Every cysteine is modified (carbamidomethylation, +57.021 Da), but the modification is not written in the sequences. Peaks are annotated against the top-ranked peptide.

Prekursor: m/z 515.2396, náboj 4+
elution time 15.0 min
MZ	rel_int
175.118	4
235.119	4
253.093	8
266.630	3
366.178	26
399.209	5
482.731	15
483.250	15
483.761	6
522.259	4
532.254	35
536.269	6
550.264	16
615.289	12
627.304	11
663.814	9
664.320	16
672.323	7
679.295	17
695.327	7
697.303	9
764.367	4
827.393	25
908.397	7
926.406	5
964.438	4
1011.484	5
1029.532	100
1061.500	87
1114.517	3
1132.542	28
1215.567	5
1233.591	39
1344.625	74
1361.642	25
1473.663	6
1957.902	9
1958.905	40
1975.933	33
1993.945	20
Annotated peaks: 175.118 -> y1 | 235.119 -> PH internal | 253.093 -> b2 | 266.630 -> b5-H2O^2+ | 366.178 -> b3 | 399.209 -> y3 | 482.731 -> y7^2+ | 522.259 -> y8-H2O^2+ | 532.254 -> b5-H2O | 536.269 -> y4 | 550.264 -> b5 | 664.320 -> y5 | 672.323 -> y11-H2O^2+ | 679.295 -> b6-H2O | 697.303 -> b6 | 827.393 -> y6 | 908.397 -> b8-H2O | 926.406 -> b8 | 964.438 -> y7 | 1061.500 -> y8 | 1114.517 -> y9-H2O | 1132.542 -> y9 | 1215.567 -> y10-H2O | 1233.591 -> y10 | 1344.625 -> y11-NH3 | 1361.642 -> y11
Potential peptides:
#1 HDLPSM(ox)QTAPHYQHSHR (confidence 0.99)
Mods: oxidation on M6 | Precursor error: +0.3 ppm | From protein: Activator protein 4 (crp, Q9V406) | Order taken from the database: H1-D2, P4-S5, S15-H16

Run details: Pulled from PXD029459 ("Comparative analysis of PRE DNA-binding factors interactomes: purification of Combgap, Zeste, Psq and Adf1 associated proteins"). The sample analysed here came from Drosophila melanogaster. The sample: strain: S2 cells; material: nuclear extract; extract: immunoprecipitation eluate. Peptides were produced with trypsin as the protease. Data were collected on Orbitrap Fusion Lumos.